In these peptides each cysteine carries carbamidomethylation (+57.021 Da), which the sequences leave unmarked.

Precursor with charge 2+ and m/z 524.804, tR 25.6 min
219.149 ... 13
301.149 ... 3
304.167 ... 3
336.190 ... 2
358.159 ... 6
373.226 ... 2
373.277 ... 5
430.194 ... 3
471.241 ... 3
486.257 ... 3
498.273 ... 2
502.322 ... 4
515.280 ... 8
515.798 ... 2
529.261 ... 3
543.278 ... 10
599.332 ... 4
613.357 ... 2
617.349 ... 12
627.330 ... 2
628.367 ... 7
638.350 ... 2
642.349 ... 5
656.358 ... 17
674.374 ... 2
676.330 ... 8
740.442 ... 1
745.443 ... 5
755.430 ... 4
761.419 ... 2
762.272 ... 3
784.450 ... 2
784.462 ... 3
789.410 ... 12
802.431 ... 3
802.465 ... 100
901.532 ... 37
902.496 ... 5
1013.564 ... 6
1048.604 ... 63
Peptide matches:
- FVGKDELLK [very high]
Modified residues: none
Theoretical neutral mass: 1047.5964 Da
Matched intensity: 79%
Bond coverage: 8 of 8
Protein match: Pyruvate dehydrogenase E1 component subunit alpha (pdhA, A0A0H3C8U6)
Location: 22-30
Organism: Caulobacter vibrioides
Order not shown by the fragments: none
Peak labels:
- a2, 219.149
- internal-GKD, 301.149
- b3, 304.167
- internal-DEL, 358.159
- y6^2+, 373.226
- y3, 373.277
- internal-GKDE, 430.194
- internal-DELL, 471.241
- internal-KDEL, 486.257
- y4, 502.322
- p-H2O^2+, 515.798
- y5-H2O, 599.332
- y5, 617.349
- b6, 676.330
- y6, 745.443
- a7, 761.419
- y7-H2O, 784.462
- b7, 789.410
- y7, 802.465
- y8, 901.532
- b8, 902.496
- p, 1048.604

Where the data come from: Taxon: Caulobacter vibrioides NA1000. The sample: strain: NA1000; material: whole cells. The digestion used trypsin. Instrument = timsTOF Pro.